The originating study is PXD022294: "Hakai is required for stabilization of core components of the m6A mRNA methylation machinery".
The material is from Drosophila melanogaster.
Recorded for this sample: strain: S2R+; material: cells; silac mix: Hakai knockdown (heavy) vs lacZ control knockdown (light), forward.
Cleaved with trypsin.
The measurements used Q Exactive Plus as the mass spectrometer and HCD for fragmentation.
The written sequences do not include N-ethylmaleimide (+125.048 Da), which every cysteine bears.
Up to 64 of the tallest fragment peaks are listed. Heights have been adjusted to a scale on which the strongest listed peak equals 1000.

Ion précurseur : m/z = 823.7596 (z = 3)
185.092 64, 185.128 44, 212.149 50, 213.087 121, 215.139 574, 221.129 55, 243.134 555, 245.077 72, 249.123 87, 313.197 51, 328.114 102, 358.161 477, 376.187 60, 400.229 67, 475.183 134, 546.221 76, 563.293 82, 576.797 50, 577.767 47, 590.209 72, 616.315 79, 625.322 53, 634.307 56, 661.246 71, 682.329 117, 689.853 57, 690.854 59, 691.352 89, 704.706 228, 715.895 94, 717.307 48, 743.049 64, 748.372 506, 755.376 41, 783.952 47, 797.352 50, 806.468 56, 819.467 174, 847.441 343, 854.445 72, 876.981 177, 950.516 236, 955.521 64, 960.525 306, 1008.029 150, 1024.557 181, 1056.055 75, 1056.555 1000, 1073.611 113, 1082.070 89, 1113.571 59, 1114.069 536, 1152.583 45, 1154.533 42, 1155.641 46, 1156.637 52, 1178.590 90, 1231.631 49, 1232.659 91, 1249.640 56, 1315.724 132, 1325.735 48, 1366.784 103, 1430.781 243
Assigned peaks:
internal-DP-CO: 185.092
y(2): 212.149
internal-DP: 213.087
a(2): 215.139
b(2): 243.134
internal-ED: 245.077
y(3): 313.197
internal-DPD: 328.114
b(3): 358.161
y(4): 400.229
internal-DPDF: 475.183
internal-PDFDA: 546.221
y(5): 563.293
internal-PDFDAK[Label:13C(6)15N(2)]: 682.329
y(6): 691.352
y(19)(3+): 704.706
y(13)(2+): 715.895
b(6): 717.307
y(20)(3+): 743.049
y(7): 748.372
b(13)(2+): 755.376
y(14)(2+): 783.952
y(15)(2+): 819.467
y(8): 847.441
y(16)(2+): 876.981
y(17)(2+): 950.516
y(9): 960.525
y(18)(2+): 1008.029
y(19)-CH4SO(2+): 1024.557
y(19)(2+): 1056.555
y(10): 1073.611
y(20)-CH4SO(2+): 1082.070
y(20)(2+): 1114.069
y(21)(2+): 1178.590
y(12)-H2O: 1315.724
y(13)-CH4SO: 1366.784
y(13): 1430.781
Hits:
- LEDPDFDAK[Label:13C(6)15N(2)]PM[Oxidation]ILLVGQYSTGK[Label:13C(6)15N(2)]	almost certain, 99%
Modified residues: a heavy SILAC label on K9, oxidation on M11 and a heavy SILAC label on K22; Elemental formula: C98[13C]12H173N21[15N]4O36S; Calculated mass: 2468.2480 Da; Explained intensity: 83%; Organism: Drosophila melanogaster